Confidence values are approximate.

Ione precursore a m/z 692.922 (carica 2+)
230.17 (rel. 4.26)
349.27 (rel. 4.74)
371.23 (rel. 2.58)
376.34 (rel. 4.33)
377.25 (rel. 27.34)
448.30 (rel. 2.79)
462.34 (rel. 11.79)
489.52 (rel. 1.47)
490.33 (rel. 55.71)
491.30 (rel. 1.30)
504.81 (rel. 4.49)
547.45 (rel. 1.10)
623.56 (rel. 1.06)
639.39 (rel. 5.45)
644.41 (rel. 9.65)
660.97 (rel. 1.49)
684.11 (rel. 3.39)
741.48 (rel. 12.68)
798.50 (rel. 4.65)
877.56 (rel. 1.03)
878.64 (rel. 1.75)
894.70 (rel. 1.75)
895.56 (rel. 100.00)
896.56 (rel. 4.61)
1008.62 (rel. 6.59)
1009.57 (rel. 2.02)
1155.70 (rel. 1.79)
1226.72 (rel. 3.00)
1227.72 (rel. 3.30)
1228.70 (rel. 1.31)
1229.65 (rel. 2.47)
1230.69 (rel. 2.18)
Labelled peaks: a1 = 349.27; y5++ = 371.23; y1 = 376.34; b1 = 377.25; y7++ = 448.30; a2 = 462.34; y2 or b2 = 490.33; y8++ = 504.81; y3 = 547.45; y4 or b4 = 644.41; prec-H2O++ = 684.11; y5 or b5 = 741.48; y6 = 798.50; y7 = 895.56; y7 isotope = 896.56; y8 = 1008.62; b8 = 1009.57
Putative peptide: (+229.16)-FIPGPPGNK(+229.16)
Assignment confidence: high, 99%
Molecular formula: C60[13C]8H107N13[15N]2O15
Intensity explained: 88%
Cleavages seen: 6 of 8
Protein: Structural maintenance of chromosomes flexible hinge domain-containing protein 1 (SMCHD1, A6NHR9)
Observed mass: 1383.829 Da

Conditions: The sample under study is from Homo sapiens. Conditions of this sample: run type: fraction series; strain: Jurkat; material: cells; health: T-cell acute lymphoblastic leukemia cell line; time: 4 hours; tmt channels: vehicle (DMSO) x3, ALV1 1 µM, ALV2 1 µM; fraction: 7. The digest was prepared with trypsin. Instrument: Orbitrap Fusion Lumos (fragmentation by CID). Low-resolution MS/MS; allow 0.5 m/z on fragment masses.